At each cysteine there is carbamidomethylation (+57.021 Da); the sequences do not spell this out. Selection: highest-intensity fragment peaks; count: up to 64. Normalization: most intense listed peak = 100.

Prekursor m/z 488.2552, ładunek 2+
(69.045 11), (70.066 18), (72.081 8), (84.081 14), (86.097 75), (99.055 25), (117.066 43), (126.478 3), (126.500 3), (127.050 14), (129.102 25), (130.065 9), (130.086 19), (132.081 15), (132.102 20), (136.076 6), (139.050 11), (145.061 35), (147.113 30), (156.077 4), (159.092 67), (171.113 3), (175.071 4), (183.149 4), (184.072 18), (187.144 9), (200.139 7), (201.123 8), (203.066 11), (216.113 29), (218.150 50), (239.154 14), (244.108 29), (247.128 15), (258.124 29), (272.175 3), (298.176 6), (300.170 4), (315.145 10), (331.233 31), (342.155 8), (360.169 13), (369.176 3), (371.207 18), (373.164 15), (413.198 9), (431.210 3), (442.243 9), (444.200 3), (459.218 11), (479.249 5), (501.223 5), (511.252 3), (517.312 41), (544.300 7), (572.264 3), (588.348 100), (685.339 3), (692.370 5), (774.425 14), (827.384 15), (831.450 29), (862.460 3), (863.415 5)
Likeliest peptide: GSGWAWLAK
Estimated probability: 0.99
Mods: none | Error: -1.6 ppm | Explained intensity: 71% | Backbone bonds with an ion: 7 of 8 | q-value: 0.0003 | Protein match: Superoxide dismutase (SMACR_05700, A0A8S8ZSY2) | Location: 155-163 | Protein's organism: Sordaria macrospora | Neutral mass: 974.496 Da | Cleavage: one end was not made by the enzyme | Order not fixed by the main ion series: G1-S2
Annotation:
m/z 84.08: immonium K-NH3
m/z 86.10: immonium L/I
m/z 117.07: a2
m/z 127.05: b2-H2O
m/z 129.10: y1-H2O
m/z 130.09: y1-NH3
m/z 145.06: b2
m/z 147.11: y1
m/z 159.09: immonium W
m/z 184.07: b3-H2O
m/z 200.14: y2-H2O
m/z 201.12: y2-NH3
m/z 216.11: GW-CO internal
m/z 218.15: y2
m/z 244.11: GW internal
m/z 258.12: WA internal
m/z 272.18: WL-CO internal
m/z 300.17: WL internal
m/z 315.15: GWA internal
m/z 331.23: y3
m/z 371.21: AWL internal
m/z 442.24: AWLA internal
m/z 444.20: WAW internal
m/z 479.25: parent-H2O++
m/z 501.22: GWAW internal
m/z 517.31: y4
m/z 588.35: y5
m/z 774.43: y6
m/z 831.45: y7

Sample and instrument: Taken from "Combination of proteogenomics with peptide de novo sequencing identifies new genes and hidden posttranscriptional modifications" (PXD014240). In terms of species, the sample is from Sordaria macrospora. Sample conditions: strain: R19027 (wild type); genotype: wild type; genome: PRJNA391581; material: mycelium; time: 7 days; medium: BMM liquid medium; method: trypsin digestion, pH 8. Protein cleavage by trypsin.